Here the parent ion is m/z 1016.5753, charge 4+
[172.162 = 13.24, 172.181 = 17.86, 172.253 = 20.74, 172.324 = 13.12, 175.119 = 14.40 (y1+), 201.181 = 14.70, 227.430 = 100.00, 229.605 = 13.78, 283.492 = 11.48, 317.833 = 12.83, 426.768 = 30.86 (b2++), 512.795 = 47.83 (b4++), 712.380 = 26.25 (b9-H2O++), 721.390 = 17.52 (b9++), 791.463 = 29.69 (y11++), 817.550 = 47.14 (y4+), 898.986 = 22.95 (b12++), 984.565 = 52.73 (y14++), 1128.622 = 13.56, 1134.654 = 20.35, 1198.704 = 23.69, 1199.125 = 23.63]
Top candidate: (itraq8)-K(itraq8)DGN(deam)ASGTTLLEALDC(cam)ILPPTRPTDK(itraq8)PLR
Confidence in the match: 60%
Next best: (itraq8)-K(itraq8)DGNASGTTLLEALDC(cam)ILPPTRPTDK(itraq8)PLR with an M+1 precursor [25%]
Either deamidation, or the instrument picked a heavier isotope.

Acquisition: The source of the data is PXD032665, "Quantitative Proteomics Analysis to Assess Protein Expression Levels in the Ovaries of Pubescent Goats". Sampled organism(s): Capra hircus. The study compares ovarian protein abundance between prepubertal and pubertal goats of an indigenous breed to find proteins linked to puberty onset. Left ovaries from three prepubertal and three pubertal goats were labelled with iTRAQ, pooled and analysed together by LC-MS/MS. The sample: strain: Anhui white goat; material: ovary; itraq mix: prepubertal and pubertal ovaries. Digestion enzyme: trypsin. Mass spectrometer: Q Exactive HF.